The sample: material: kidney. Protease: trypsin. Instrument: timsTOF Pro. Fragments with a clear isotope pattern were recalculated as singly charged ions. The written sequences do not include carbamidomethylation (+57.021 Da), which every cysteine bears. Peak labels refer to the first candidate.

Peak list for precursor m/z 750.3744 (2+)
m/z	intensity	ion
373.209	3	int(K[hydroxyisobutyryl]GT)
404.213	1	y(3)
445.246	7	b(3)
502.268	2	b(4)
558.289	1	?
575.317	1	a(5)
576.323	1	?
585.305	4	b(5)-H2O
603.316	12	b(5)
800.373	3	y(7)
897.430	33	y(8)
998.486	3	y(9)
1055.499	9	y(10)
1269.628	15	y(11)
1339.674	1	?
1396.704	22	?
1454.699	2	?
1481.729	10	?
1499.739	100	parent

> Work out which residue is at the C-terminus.
Lysine, symbol K.

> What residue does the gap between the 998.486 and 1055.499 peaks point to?
Spacing 57.013 -> glycine (G), residue mass 57.021.

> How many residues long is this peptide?
Number of residues: 13.

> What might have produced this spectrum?
MVK[hydroxyisobutyryl]GTPPPSDQEK
Confidence: 90%

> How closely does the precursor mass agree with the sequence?
The mass error is +0.3 ppm, as the calculated m/z is 750.3741.